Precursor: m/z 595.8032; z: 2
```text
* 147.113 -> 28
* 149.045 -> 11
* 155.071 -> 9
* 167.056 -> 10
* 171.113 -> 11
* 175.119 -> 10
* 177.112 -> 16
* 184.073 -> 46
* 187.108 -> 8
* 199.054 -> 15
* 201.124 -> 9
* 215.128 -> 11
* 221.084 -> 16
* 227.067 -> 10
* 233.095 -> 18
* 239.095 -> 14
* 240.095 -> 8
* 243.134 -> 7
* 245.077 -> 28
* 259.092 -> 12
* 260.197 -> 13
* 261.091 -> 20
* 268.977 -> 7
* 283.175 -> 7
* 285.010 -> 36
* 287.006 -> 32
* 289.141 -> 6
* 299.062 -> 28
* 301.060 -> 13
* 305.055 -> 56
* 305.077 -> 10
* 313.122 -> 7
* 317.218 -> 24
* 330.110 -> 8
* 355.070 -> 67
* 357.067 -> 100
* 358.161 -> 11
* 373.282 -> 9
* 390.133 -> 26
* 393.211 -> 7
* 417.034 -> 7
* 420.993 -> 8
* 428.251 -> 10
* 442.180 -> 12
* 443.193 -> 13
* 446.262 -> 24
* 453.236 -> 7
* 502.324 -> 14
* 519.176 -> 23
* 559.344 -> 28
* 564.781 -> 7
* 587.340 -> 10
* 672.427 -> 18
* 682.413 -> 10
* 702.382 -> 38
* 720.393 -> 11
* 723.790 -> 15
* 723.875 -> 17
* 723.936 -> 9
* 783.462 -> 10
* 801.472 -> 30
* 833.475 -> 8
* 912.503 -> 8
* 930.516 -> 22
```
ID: (+27.99)-TMEEILEGLK
How sure: high, 85%
Runners-up: other - very low, 15%
PTMs: formylation on the N-terminus; Molecular formula: C51H87N11O19S; Intensity explained: 26%; Cleavages seen: 8 of 9; Protein match: Serine protease inhibitor A3K (Serpina3k, P07759); Organism: Mus musculus
Ions assigned: y7 (801.472); y1 (147.113); y5 (559.344); b3 (390.133); y4 (446.262); y3 (317.218); b4 (519.176); y8 (930.516); b2 (261.091); y6 (672.427); a2 (233.095); y2 (260.197); y4-H2O (428.251); y7-H2O (783.462); y8-H2O (912.503)

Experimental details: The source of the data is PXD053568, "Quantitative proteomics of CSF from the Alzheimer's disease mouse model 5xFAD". Material from Mus musculus was analysed. Experimental condition: material: cerebrospinal fluid. Proteins were cut into peptides with trypsin. Acquisition details: instrument Q Exactive HF, fragmentation HCD.